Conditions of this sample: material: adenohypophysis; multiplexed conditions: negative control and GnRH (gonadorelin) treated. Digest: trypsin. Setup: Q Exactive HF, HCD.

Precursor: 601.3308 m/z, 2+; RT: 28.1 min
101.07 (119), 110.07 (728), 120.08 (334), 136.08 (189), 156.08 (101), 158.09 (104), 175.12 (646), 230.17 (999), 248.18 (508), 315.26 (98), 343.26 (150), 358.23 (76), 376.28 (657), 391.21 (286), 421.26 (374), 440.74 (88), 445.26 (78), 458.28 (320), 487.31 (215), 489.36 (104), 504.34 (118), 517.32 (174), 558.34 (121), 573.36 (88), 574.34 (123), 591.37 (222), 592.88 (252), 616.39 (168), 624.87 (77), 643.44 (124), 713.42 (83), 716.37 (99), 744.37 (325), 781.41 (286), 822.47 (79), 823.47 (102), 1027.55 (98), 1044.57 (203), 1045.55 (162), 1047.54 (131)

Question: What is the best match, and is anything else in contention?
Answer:
* (tmt)-LDHADVFR (prob. 0.98)

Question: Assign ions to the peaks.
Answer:
whole tag: 230.17
H immonium: 110.07
y(1): 175.12
y(3): 421.26
F immonium: 120.08
y(6): 744.37
b(2): 458.28
b(5): 781.41
b(5)++: 391.21
b(1): 343.26
y(1)-NH3: 158.09
a(1): 315.26
b(7): 1027.55
b(6)++: 440.74

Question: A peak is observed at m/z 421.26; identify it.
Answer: The m/z 421.26 peak is y(3), meaning the last 3 residues (VFR), charge 1+.

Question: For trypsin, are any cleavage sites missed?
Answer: The peptide contains none.